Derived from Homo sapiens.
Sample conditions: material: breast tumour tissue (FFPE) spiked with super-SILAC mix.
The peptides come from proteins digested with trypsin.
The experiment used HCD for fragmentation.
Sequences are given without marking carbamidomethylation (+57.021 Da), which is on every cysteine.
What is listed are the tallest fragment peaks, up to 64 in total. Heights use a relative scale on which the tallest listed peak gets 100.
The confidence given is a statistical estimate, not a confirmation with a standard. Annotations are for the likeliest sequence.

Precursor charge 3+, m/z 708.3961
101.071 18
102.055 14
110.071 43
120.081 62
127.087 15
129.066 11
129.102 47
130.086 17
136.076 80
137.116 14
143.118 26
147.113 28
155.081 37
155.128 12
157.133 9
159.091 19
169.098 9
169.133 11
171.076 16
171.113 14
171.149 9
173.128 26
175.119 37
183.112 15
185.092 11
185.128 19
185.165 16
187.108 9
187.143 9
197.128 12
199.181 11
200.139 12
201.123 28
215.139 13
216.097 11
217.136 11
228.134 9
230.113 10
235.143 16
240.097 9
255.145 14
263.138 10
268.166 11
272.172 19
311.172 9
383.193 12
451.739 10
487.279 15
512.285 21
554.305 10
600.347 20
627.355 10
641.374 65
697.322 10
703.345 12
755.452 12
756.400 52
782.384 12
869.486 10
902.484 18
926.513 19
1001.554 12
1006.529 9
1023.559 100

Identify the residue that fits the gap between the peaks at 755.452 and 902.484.
A gap of 147.032 fits methionine (M) with oxidation, residue mass 147.035.

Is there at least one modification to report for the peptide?
Yes. The peptide carries the following: oxidation on M8.

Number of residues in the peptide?
20 residues.

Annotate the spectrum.
1023.559	y10
641.374	y6
756.400	y7
175.119	y1
201.123	b2
173.128	a2
512.285	y10 2+
272.172	y2
926.513	y9
101.071	Imm-Q
902.484	b8
183.112	b2-H2O
255.145	y2-NH3
383.193	internal PGLD
1001.554	b9
755.452	b7
268.166	internal PGL
869.486	y8
451.739	b8 2+
627.355	b6
311.172	b3-H2O
1006.529	y10-NH3

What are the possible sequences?
VTQQGLKM[Oxidation]VVPGLDGAQIPR - 0.99

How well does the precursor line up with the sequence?
The calculated m/z is 708.3929, so the error is +4.5 ppm.

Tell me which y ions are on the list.
y1, y2, y6, y7, y8, y9 and y10.

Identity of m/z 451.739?
Identity of m/z 451.739: b8 2+ - the first 8 residues (VTQQGLKM), charge 2+.